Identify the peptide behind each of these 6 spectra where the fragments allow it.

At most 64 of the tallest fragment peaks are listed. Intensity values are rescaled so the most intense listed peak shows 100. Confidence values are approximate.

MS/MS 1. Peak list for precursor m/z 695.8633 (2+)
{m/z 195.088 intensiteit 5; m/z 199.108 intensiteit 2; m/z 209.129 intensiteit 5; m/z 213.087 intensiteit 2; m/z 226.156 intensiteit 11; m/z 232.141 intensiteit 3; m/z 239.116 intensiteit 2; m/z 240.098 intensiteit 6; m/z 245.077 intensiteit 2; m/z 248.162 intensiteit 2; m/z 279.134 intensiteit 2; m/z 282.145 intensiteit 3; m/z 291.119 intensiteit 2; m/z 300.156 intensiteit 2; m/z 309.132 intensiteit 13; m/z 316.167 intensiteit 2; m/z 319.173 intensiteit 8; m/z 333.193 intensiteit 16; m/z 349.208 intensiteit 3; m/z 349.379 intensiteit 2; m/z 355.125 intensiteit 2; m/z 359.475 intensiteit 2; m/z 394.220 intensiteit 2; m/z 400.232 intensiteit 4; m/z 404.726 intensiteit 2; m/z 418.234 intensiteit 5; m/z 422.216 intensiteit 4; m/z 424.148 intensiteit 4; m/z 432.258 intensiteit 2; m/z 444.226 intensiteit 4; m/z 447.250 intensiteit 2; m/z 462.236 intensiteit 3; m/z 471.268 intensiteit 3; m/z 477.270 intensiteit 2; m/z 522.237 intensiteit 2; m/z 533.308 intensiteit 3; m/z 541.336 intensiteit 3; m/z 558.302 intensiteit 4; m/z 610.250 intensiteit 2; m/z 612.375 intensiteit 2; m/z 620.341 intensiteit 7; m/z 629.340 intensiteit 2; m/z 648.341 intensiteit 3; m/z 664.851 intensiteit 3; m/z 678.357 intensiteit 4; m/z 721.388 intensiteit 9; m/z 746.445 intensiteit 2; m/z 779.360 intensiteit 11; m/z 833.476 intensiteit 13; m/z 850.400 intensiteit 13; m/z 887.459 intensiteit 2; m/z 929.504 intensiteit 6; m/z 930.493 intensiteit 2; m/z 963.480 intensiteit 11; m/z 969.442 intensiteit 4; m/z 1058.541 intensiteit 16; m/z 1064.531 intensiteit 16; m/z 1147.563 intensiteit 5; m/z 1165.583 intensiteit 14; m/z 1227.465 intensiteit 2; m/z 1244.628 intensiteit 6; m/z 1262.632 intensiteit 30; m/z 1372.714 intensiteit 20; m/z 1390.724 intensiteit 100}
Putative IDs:
#1 KPTTLATTDEWK, very strong
Modifications: none
Formula: C62H99N15O21
Intensity explained: 62%
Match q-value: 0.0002
Identified fragments:
  209.13 b2-NH3
  226.16 b2
  282.15 internal-PTT-H2O
  300.16 internal-PTT
  316.17 y2-NH3
  333.19 y2
  444.23 y3-H2O
  462.24 y3
  541.34 b5
  612.38 b6
  779.36 y6
  850.40 y7
  929.50 b9
  963.48 y8
  1058.54 b10
  1064.53 y9
  1147.56 y10-H2O
  1165.58 y10
  1244.63 b11
  1262.63 y11
  1390.72 precursor

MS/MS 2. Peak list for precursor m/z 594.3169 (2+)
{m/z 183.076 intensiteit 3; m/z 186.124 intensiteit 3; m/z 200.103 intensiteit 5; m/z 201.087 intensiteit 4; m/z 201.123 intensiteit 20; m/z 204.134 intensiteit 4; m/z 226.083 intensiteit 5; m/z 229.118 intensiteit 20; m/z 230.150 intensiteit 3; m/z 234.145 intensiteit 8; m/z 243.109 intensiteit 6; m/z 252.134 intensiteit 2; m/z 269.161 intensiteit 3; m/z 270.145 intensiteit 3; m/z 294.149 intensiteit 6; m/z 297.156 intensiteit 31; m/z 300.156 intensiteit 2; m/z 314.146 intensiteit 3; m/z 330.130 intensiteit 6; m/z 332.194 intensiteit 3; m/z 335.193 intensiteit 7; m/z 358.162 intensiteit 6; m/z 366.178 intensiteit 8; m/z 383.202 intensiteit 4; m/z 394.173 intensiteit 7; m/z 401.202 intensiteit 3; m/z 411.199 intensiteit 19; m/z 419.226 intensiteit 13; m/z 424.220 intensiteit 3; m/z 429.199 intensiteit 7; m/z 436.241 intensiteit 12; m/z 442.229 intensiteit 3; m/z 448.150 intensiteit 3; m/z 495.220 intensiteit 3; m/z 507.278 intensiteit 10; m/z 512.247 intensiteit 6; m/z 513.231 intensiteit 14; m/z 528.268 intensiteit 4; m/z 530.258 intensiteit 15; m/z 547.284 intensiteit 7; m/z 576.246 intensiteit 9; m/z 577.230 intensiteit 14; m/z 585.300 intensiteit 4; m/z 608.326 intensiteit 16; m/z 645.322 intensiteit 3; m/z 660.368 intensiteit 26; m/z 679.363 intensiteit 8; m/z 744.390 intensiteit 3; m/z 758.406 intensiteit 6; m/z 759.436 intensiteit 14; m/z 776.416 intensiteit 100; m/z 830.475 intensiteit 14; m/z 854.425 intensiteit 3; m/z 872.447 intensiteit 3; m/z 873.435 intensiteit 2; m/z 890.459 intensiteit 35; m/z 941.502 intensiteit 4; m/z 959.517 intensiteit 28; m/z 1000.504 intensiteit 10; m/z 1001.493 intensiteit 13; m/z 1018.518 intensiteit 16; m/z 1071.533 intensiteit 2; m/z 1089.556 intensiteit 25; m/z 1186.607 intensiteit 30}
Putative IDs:
#1 VEEAVLQSQGK, very strong
Modifications: none
Formula: C50H86N14O19
Intensity explained: 30%
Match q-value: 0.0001
Identified fragments:
  186.12 y2-H2O
  201.12 a2
  204.13 y2
  229.12 b2
  300.16 internal-EAV
  330.13 internal-EEA
  332.19 y3
  358.16 b3
  401.20 a4
  419.23 y4
  429.20 b4
  528.27 b5
  530.26 y5-NH3
  547.28 y5
  660.37 y6
  759.44 y7
  830.48 y8
  941.50 y9-H2O
  959.52 y9
  1071.53 y10-NH3

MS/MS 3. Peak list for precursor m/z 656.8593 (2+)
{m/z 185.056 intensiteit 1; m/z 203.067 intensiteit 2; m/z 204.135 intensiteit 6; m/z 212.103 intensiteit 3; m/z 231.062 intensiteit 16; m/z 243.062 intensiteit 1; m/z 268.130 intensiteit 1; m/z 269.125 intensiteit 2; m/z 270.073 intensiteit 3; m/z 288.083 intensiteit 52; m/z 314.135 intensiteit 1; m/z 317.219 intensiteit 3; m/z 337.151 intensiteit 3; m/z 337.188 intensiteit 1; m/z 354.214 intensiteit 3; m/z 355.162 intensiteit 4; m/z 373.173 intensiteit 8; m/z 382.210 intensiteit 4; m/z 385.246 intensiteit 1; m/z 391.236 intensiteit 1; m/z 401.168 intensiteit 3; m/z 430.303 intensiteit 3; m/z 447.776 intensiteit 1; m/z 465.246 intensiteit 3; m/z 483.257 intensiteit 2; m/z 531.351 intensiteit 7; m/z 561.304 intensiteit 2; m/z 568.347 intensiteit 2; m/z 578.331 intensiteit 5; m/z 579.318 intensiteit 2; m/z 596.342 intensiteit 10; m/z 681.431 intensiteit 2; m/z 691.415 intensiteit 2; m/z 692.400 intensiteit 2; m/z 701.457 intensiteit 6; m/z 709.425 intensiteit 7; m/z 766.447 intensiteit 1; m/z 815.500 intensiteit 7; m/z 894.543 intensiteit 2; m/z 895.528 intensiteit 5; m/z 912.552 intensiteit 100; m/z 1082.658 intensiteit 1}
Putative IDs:
#1 DDGLPNGITLIGK, very strong
Modifications: none
Formula: C57H97N15O20
Intensity explained: 85%
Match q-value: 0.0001
Identified fragments:
  203.07 a2
  204.14 y2
  212.10 internal-PN
  231.06 b2
  269.13 internal-PNG
  270.07 b3-H2O
  288.08 b3
  317.22 y3
  373.17 a4
  382.21 internal-GLPN
  385.25 internal-GITL
  401.17 b4
  430.30 y4
  447.78 y9-H2O++
  483.26 internal-PNGIT
  531.35 y5
  596.34 internal-PNGITL
  701.46 y7
  815.50 y8
  894.54 y9-H2O
  895.53 y9-NH3
  912.55 y9
  1082.66 y11

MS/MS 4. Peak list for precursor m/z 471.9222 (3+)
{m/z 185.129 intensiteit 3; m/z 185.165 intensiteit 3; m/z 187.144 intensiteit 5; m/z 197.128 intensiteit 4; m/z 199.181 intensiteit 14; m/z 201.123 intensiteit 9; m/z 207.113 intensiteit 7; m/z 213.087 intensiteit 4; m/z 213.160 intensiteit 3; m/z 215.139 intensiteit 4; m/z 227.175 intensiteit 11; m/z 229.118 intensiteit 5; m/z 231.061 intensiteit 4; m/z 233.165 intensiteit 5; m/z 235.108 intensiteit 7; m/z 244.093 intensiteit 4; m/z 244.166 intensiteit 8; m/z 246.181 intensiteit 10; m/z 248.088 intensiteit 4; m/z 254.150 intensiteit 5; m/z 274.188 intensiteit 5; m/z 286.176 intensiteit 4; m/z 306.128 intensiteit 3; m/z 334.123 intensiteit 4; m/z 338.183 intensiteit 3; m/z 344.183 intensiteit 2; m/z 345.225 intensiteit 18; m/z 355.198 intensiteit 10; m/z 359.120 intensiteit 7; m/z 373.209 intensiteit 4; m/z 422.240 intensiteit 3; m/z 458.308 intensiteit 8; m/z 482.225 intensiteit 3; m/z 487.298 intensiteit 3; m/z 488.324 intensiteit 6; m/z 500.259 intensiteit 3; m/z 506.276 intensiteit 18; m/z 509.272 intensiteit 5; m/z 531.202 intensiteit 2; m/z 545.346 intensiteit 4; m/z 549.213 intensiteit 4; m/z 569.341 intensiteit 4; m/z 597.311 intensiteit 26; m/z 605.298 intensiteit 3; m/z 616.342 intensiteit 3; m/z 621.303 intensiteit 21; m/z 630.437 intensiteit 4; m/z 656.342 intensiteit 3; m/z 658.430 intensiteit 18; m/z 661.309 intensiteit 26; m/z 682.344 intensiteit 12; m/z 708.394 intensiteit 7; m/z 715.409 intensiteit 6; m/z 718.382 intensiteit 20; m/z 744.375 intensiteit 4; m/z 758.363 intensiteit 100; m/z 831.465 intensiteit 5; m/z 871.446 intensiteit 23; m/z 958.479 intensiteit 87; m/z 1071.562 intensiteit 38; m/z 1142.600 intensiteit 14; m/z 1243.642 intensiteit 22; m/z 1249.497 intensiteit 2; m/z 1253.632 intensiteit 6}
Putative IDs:
#1 AVTAISIHDSMIR, very strong
Modifications: none
Formula: C60H104N18O19S
Intensity explained: 52%
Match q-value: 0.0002
Identified fragments:
  185.13 internal-AI
  201.12 internal-VT
  244.17 a3
  254.15 b3-H2O
  286.18 internal-TAI
  338.18 internal-SIH
  373.21 internal-TAIS
  506.28 y4
  621.30 y5
  758.36 y6
  871.45 y7
  958.48 y8
  1071.56 y9
  1142.60 y10
  1243.64 y11

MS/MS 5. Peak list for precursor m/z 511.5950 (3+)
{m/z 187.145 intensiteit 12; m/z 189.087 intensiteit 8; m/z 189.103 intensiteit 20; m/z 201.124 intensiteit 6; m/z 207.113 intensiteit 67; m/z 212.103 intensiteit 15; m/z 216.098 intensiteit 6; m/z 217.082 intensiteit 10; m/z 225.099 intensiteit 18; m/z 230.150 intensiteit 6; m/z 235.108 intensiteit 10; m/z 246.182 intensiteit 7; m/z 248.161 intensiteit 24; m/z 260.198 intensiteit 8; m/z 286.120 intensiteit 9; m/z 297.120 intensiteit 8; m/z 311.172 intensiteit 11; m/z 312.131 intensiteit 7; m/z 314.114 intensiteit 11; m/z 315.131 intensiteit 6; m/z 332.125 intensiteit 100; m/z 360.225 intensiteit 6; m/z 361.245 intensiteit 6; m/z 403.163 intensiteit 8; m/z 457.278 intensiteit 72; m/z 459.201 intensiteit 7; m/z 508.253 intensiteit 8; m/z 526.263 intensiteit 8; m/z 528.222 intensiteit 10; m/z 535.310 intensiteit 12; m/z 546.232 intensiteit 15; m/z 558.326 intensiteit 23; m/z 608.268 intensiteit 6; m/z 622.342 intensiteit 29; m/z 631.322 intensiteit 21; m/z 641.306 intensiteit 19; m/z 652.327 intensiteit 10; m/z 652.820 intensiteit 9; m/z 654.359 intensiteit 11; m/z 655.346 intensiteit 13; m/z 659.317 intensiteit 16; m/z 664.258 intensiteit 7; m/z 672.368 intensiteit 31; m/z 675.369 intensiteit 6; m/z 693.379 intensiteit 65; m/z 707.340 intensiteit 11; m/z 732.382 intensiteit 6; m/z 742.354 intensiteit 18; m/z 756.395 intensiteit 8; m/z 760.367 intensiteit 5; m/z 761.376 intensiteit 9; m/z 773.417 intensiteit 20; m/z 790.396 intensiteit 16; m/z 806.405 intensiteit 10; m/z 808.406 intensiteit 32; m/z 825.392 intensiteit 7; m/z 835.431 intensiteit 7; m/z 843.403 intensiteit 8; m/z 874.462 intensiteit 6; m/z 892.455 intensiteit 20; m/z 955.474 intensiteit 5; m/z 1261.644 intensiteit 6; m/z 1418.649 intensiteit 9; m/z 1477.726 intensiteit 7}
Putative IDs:
#1 SFSHSITTNTPNVK, very strong
Modifications: none
Formula: C66H105N19O23
Intensity explained: 41%
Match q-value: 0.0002
Identified fragments:
  207.11 a2
  235.11 b2
  246.18 y2
  311.17 internal-PNV
  312.13 internal-SHS
  360.23 y3
  457.28 y4
  459.20 b4
  528.22 b5-H2O
  546.23 b5
  558.33 y5
  631.32 a6
  641.31 b6-H2O
  654.36 y6-H2O
  655.35 y6-NH3
  659.32 b6
  672.37 y6
  742.35 b7-H2O
  756.40 y7-NH3
  760.37 b7
  773.42 y7
  843.40 b8-H2O
  874.46 y8

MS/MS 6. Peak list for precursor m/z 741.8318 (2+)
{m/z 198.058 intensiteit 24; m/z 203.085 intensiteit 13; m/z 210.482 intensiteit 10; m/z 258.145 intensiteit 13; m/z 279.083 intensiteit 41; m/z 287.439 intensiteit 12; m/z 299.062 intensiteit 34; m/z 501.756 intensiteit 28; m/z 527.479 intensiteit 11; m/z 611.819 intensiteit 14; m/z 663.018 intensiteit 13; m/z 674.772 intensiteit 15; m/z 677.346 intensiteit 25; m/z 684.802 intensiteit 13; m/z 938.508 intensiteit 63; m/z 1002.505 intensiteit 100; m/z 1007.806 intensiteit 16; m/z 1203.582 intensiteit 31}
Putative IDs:
#1 KEM(+15.99)QQIEEEM(+15.99)R, weak
Identified fragments:
  258.15 b2

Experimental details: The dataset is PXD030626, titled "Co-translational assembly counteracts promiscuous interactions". Organism: Saccharomyces cerevisiae. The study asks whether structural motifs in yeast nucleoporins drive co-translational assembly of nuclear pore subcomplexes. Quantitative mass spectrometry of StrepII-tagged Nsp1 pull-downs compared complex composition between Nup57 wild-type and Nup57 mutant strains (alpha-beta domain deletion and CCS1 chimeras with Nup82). Strep-Tactin affinity pull-down eluates reduced (TCEP), alkylated (IAA), S-trap tryptic digestion, OASIS desalting; nano-LC C18 (50 cm) 90 min gradient, data-dependent HCD on Orbitrap Fusion Lumos. The peptides come from proteins digested with trypsin. Acquisition was done on Orbitrap Fusion Lumos. Note that fragments of known charge are reported as if singly charged.